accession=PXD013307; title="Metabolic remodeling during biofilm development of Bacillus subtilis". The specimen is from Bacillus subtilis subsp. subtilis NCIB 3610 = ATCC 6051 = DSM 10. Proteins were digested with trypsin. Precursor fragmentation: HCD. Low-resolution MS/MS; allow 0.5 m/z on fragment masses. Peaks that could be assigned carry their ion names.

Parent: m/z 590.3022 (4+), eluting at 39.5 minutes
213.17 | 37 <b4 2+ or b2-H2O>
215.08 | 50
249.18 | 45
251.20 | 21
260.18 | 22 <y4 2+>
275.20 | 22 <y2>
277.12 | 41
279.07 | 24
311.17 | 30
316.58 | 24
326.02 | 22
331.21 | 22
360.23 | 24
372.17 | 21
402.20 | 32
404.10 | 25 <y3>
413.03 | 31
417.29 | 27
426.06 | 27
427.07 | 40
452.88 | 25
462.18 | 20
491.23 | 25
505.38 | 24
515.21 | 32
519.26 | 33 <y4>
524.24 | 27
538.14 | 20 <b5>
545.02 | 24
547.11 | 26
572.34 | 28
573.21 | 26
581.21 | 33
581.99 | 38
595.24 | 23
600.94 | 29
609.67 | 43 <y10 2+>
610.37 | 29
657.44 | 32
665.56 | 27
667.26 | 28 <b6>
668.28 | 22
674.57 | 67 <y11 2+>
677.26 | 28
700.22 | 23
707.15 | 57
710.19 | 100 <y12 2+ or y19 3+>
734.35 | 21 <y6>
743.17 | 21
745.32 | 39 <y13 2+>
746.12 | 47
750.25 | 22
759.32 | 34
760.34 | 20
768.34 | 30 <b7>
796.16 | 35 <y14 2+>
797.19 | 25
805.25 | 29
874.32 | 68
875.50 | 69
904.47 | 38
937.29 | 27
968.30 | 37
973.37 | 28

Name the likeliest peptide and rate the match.
VMHGLETTAAELEELSKDEKK, high, 99%

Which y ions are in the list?
y2, y3, y4, y6, y10, y11, y13 and y14.